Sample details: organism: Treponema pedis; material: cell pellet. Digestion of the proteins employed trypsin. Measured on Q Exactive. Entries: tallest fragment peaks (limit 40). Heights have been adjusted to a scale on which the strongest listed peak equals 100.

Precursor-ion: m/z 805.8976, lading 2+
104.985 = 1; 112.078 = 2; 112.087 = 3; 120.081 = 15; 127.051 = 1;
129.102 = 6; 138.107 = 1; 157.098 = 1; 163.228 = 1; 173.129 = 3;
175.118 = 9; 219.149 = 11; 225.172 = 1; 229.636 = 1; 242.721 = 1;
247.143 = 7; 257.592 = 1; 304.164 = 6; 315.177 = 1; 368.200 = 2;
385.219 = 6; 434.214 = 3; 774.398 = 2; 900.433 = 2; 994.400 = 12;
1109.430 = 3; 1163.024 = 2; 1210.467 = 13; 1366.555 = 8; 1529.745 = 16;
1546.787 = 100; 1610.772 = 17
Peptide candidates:
* RLDESAEVIM[+15.9949]FER (90%)
PTMs: oxidation on M10; Chemical formula: C68H111N19O24S; Mass error: +2.3 ppm; Matched intensity: 17%; Source protein: Coenzyme A disulfide reductase (TPE_2679, S6A585); Residues: 23-35; Neutral mass: 1609.781 Da; Stretches of unproven order: R1-D3, E4-V8, I9-F11
Assigned peaks:
104.985 = 1 none; 112.078 = 2 none; 112.087 = 3 imm. R-NH3; 120.081 = 15 imm. F; 127.051 = 1 none;
129.102 = 6 none; 138.107 = 1 none; 157.098 = 1 none; 163.228 = 1 none; 173.129 = 3 none;
175.118 = 9 y1; 219.149 = 11 none; 225.172 = 1 none; 229.636 = 1 none; 242.721 = 1 none;
247.143 = 7 none; 257.592 = 1 none; 304.164 = 6 y2; 315.177 = 1 none; 368.200 = 2 b3-NH3;
385.219 = 6 b3; 434.214 = 3 none; 774.398 = 2 none; 900.433 = 2 b8; 994.400 = 12 none;
1109.430 = 3 none; 1163.024 = 2 none; 1210.467 = 13 none; 1366.555 = 8 none; 1529.745 = 16 none;
1546.787 = 100 none; 1610.772 = 17 none